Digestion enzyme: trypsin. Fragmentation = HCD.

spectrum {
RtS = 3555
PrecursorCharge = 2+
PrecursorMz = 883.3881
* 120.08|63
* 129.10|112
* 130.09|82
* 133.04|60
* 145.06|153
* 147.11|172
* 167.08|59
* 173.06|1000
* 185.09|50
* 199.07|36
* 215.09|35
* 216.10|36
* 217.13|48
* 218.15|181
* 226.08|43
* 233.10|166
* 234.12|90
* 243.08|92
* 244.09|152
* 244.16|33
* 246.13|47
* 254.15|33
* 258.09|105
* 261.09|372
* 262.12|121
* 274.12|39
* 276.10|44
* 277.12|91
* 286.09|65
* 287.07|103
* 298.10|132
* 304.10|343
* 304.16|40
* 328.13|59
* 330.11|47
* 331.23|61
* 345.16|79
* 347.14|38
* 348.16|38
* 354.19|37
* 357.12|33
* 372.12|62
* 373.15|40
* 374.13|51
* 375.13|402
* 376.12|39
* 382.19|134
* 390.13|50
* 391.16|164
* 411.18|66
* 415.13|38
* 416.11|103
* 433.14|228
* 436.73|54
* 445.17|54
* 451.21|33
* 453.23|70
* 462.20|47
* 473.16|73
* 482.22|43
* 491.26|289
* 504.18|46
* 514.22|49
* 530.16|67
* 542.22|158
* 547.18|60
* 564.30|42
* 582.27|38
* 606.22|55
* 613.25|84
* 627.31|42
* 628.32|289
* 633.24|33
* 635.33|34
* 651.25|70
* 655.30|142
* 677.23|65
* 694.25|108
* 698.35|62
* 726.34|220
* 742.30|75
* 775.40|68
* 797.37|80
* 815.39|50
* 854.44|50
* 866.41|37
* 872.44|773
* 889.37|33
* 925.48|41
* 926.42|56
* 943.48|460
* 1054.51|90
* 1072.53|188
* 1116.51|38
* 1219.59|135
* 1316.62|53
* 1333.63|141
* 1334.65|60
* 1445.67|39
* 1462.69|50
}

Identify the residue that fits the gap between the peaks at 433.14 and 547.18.
The separation is 114.04, consistent with asparagine (N) at residue mass 114.04.

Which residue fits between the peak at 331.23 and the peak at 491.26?
Observed 160.03, residue mass 160.03, matched to cysteine (C) with carbamidomethylation.

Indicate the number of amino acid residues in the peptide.
14 residues.

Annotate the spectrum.
147.11 is y(1), 218.15 is y(2), 331.23 is y(3), 491.26 is y(4), 628.32 is y(5), 775.40 is y(6), 872.44 is y(7), 436.73 is y(7)++, 943.48 is y(8), 1072.53 is y(9), 1219.59 is y(10), 1333.63 is y(11), 173.06 is b(1), 304.10 is b(2), 433.14 is b(3), 547.18 is b(4), 694.25 is b(5), 129.10 is y(1)-H2O, 130.09 is y(1)-NH3, 1054.51 is y(9)-H2O, 286.09 is b(2)-H2O, 415.13 is b(3)-H2O, 530.16 is b(4)-NH3, 677.23 is b(5)-NH3, 145.06 is a(1), 276.10 is a(2), 216.10 is internal EN-CO, 226.08 is internal EN-H2O, 233.10 is internal ME-CO, 234.12 is internal NF-CO, 243.08 is internal ME-H2O, 244.09 is internal EN, 246.13 is internal C(+57.02)L-CO, 261.09 is internal ME, 262.12 is internal NF, 274.12 is internal C(+57.02)L, 277.12 is internal FE, 298.10 is internal HC(+57.02), 345.16 is internal C(+57.02)LA, 348.16 is internal FEA, 357.12 is internal MEN-H2O, 373.15 is internal ENF-H2O, 375.13 is internal MEN, 382.19 is internal PFH, 391.16 is internal ENF, 411.18 is internal HC(+57.02)L, 445.17 is internal FHC(+57.02), 453.23 is internal APFH, 462.20 is internal NFEA, 482.22 is internal HC(+57.02)LA, 542.22 is internal PFHC(+57.02), 655.30 is internal PFHC(+57.02)L, 726.34 is internal PFHC(+57.02)LA, 120.08 is immonium F, 133.04 is immonium C(cam)

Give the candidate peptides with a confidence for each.
(+43.01)-EMENFEAPFHC(+57.02)LAK
Probability: 0.99
Close rivals: n/a

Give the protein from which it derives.
Intraflagellar transport protein 27 homolog (IFT27, Q9BW83), residues 156 to 169.

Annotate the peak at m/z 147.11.
At m/z 147.11 the ion is y(1), which denotes the last residue (K), charge 1+.

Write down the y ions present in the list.
y1, y2, y3, y4, y5, y6, y7, y8, y9, y10 and y11.

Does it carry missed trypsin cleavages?
Zero missed sites.